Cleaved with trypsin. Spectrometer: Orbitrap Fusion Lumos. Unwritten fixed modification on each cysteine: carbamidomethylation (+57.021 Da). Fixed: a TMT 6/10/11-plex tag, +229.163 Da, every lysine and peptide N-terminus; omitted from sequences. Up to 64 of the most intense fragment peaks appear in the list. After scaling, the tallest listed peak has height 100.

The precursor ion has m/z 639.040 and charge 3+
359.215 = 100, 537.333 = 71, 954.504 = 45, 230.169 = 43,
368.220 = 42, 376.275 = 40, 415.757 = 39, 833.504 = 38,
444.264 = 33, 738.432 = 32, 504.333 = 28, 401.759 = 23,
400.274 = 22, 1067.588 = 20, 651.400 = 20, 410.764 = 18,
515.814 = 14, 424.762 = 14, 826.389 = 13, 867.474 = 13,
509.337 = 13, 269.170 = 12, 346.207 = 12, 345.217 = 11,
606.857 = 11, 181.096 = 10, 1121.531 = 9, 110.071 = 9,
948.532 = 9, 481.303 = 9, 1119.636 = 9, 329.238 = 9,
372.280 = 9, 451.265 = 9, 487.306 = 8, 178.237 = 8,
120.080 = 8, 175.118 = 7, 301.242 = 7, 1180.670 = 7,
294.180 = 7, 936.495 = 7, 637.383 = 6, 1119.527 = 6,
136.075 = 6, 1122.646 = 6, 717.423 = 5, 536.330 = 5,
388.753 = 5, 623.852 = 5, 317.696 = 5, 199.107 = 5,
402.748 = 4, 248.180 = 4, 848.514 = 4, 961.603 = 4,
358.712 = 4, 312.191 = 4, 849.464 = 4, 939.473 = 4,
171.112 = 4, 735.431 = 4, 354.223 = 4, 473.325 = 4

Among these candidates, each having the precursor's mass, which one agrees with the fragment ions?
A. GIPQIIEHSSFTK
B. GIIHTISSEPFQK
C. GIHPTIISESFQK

C, that is, GIHPTIISESFQK.

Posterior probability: 99%
Marked peaks:
359.215 b5-H2O 2+
537.333 b3
954.504 y6
230.169 intact tag
368.220 b5 2+
376.275 y1
415.757 b6-H2O 2+
738.432 y4
504.333 y2
400.274 b2
1067.588 y7
651.400 y3
515.814 b8-H2O 2+
424.762 b6 2+
867.474 y5
509.337 a3
269.170 b3 2+
181.096 int(PT-H2O)
110.071 Imm-H
481.303 b7 2+
372.280 a2
487.306 y2-NH3
120.080 Imm-F
1180.670 y8
294.180 int(PTI-H2O)
936.495 y6-H2O
717.423 b5-H2O
623.852 b10-H2O 2+
317.696 b4 2+
199.107 int(PT)
848.514 b6
961.603 b7
312.191 int(PTI)
849.464 y5-H2O
171.112 int(PT-CO)
735.431 b5